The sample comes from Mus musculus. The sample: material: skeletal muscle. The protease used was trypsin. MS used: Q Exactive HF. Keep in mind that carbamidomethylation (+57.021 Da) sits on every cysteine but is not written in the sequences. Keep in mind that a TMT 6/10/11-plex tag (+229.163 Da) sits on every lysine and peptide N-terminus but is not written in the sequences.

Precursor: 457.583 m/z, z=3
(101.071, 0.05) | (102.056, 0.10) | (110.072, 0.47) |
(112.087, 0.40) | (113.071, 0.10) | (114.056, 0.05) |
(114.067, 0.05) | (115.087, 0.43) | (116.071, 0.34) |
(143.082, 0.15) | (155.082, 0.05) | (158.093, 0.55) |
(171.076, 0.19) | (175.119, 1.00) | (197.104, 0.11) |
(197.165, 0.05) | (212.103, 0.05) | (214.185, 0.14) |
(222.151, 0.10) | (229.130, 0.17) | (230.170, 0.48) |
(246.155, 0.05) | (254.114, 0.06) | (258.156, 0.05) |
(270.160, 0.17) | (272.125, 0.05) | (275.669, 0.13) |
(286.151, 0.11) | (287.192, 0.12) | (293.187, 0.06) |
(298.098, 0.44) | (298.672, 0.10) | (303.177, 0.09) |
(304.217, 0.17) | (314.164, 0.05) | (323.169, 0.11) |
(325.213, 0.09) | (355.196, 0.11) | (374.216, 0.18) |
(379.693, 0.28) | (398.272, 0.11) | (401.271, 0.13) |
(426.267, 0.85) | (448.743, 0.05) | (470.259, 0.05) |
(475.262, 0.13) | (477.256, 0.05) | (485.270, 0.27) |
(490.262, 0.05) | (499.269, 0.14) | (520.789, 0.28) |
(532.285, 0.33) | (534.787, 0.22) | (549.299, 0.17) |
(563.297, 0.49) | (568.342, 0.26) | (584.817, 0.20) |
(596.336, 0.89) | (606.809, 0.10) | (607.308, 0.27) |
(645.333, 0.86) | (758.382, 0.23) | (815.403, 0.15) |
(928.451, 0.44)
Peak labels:
m/z 175.119: y1
m/z 596.336: b4-NH3
m/z 645.333: y7
m/z 426.267: b2-NH3
m/z 158.093: y1-NH3
m/z 563.297: b10^2
m/z 230.170: whole tag
m/z 928.451: y10
m/z 112.087: imm. R-NH3
m/z 532.285: y6
m/z 379.693: y8^2
m/z 758.382: y8
m/z 534.787: b9^2
m/z 171.076: internal-P[+15.9949]G
m/z 374.216: y4
m/z 270.160: b3-NH3^2
m/z 229.130: y2-NH3
m/z 143.082: internal-P[+15.9949]G-CO
m/z 815.403: y9
m/z 499.269: b8^2
m/z 475.262: y5
m/z 287.192: b1
m/z 355.196: b5-NH3^2
m/z 323.169: y7^2
m/z 286.151: y3-NH3
m/z 222.151: b2^2
m/z 298.672: b4-NH3^2
m/z 303.177: y3
m/z 254.114: internal-P[+15.9949]GT-H2O
m/z 272.125: internal-P[+15.9949]GT
m/z 490.262: b8-H2O^2
m/z 448.743: b7^2
m/z 314.164: y7-H2O^2
m/z 246.155: y2
Peptide matches:
1) GRP[+15.9949]GP[+15.9949]P[+15.9949]GTAGAR (highly likely)
Modifications: oxidation on P3, oxidation on P5 and oxidation on P6
Elemental formula: C53[13C]4H96N19[15N]O19
Theoretical neutral mass: 1369.7265 Da
Backbone bonds with an ion: 11 of 11
Protein match: Collagen alpha-1(I) chain (Col1a1, P11087)
Measured neutral mass: 1369.727 Da
Stretches of unproven order: none